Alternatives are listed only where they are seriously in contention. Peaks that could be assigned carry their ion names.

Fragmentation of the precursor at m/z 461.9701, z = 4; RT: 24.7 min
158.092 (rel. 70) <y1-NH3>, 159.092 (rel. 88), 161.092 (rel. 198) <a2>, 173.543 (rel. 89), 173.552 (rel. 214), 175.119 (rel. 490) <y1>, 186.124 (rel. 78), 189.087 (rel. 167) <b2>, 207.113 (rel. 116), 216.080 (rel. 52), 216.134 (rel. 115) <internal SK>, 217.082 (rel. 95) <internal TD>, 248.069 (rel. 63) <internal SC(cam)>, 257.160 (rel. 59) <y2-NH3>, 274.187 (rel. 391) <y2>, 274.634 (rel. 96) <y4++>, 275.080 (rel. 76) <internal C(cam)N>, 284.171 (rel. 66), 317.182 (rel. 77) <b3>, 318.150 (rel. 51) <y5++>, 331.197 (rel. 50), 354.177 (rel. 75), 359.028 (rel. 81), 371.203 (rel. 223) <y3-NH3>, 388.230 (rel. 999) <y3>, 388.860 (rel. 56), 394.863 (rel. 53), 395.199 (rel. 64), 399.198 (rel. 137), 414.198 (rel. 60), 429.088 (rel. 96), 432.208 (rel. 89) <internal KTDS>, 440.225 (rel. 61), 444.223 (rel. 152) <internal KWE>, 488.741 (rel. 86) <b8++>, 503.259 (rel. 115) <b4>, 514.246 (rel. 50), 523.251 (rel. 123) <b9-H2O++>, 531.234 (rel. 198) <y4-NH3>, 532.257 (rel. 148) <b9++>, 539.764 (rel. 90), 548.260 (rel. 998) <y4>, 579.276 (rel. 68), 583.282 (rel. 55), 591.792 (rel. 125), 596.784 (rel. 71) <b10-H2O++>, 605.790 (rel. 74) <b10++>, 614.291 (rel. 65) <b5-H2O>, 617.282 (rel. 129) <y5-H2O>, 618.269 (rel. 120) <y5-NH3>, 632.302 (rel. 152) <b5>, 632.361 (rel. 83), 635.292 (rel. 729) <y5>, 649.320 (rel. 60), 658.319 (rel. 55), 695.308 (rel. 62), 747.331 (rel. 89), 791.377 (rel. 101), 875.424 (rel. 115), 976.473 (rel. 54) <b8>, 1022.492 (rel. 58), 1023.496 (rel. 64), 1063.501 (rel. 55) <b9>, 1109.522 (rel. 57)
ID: TSKWEKTDSFSC(cam)NVR
Est. probability: 99%
Molecular formula: C78H121N23O27S
Calculated monoisotopic mass: 1843.8523 Da
Matched intensity: 72%
Backbone bonds with an ion: 11 of 14
Order not shown by the fragments: T1-S2, K6-D8

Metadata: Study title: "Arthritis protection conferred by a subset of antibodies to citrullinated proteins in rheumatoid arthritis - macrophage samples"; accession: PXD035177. Organism: Mus musculus. Sample details: material: macrophage protein extract; treatment: LPS stimulation overnight; dose: 500 ng/ml LPS; extract: immunoprecipitation with biotinylated monoclonal antibody. Protein digestion was performed with trypsin. Acquired on Orbitrap Fusion Lumos with HCD.